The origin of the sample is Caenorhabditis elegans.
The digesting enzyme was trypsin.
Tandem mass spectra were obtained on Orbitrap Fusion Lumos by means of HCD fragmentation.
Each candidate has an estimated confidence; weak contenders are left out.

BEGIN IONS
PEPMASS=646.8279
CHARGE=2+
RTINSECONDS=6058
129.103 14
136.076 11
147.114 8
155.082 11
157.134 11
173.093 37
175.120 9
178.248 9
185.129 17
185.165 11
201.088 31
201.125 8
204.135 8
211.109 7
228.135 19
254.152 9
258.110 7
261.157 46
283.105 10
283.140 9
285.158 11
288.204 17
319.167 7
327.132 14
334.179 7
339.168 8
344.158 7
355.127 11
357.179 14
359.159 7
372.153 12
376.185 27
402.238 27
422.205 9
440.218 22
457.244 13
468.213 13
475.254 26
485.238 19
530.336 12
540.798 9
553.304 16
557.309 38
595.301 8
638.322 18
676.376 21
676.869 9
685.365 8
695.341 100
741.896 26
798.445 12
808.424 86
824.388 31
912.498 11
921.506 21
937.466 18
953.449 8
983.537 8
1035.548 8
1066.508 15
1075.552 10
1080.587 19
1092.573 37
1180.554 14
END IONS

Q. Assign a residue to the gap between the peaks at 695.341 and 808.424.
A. Gap of 113.083 observed, consistent with residue mass 113.084 for leucine or isoleucine (L/I).

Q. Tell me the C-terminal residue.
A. K, that is, lysine.

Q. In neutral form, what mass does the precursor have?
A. It comes to 1291.641 Da, via (m/z − 1.00728) × 2.

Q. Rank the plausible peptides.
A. AEGNLLGYVDNK, 0.99

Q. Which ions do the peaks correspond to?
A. y6 695.341 | y7 808.424 | y2 261.157 | a2 173.093 | y10 1092.573 | b2 201.088 | y3 376.185 | y4 475.254 | y8 921.506 | b5 485.238 | internal NL 228.135 | y5 638.322 | y1-H2O 129.103 | b5-NH3 468.213 | y4-H2O 457.244 | b4 372.153 | b4-NH3 355.127 | imm. Y 136.076 | internal GNL 285.158 | y10-NH3 1075.552 | y1 147.114 | y6-H2O²⁺ 339.168 | y9 1035.548 | b3 258.110 | y3-NH3 359.159 | a4 344.158 | internal LGY 334.179

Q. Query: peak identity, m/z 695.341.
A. That's y6 at m/z 695.341, in other words the last 6 residues (GYVDNK), charge 1+.